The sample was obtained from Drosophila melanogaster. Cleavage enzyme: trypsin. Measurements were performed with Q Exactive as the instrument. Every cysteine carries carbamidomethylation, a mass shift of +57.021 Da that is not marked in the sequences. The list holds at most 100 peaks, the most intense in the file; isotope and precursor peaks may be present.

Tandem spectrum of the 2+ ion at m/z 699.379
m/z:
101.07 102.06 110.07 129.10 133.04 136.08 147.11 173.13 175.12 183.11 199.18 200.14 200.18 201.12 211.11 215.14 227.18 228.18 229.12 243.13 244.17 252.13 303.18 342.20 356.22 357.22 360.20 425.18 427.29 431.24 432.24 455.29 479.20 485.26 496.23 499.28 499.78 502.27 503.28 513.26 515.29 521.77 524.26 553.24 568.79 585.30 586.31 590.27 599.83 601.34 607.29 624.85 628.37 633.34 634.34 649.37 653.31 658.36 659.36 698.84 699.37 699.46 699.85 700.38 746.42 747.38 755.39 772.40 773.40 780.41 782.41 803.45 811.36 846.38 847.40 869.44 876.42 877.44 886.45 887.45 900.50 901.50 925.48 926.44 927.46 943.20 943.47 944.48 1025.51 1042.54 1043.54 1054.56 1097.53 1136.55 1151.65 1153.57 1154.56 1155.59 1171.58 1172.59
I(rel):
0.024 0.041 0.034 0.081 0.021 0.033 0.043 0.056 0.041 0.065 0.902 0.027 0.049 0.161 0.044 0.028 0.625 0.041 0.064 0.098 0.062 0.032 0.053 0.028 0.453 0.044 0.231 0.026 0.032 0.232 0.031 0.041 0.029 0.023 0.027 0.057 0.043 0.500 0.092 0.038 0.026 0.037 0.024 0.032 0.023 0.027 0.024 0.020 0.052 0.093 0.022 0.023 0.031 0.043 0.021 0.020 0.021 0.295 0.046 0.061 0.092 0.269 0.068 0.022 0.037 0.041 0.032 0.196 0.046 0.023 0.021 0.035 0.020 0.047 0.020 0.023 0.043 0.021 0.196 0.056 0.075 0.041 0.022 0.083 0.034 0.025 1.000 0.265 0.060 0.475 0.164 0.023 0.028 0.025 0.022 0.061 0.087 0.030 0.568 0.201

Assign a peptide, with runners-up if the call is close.
LIEVGNNGVAAGGRA (high)

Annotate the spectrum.
943.47 = y11, 199.18 = a2, 227.18 = b2, 1171.58 = y13, 502.27 = y6, 1042.54 = y12, 356.22 = b3, 658.36 = y8, 944.48 = y11 M+1, 431.24 = y5, 360.20 = y4, 1172.59 = y13 M+1, 772.40 = y9, 886.45 = y10, 1043.54 = y12 M+1, 201.12 = int EV-CO, 243.13 = int IE, 601.34 = y7, 503.28 = y6 M+1, 1154.56 = y13-NH3, 926.44 = y11-NH3, 229.12 = int EV, 1153.57 = y13-H2O, 1025.51 = y12-NH3, 887.45 = y10 M+1, 303.18 = y3, 200.18 = a2 M+1, 773.40 = y9 M+1, 659.36 = y8 M+1, 211.11 = int EV-H2O, 357.22 = b3 M+1, 228.18 = b2 M+1, 102.06 = imm(E), 455.29 = b4, 513.26 = y12-NH3²⁺, 521.77 = y12²⁺, 927.46 = y11-NH3 M+1, 427.29 = a4, 755.39 = y9-NH3, 432.24 = y5 M+1, 215.14 = int IE-CO, 342.20 = int IEV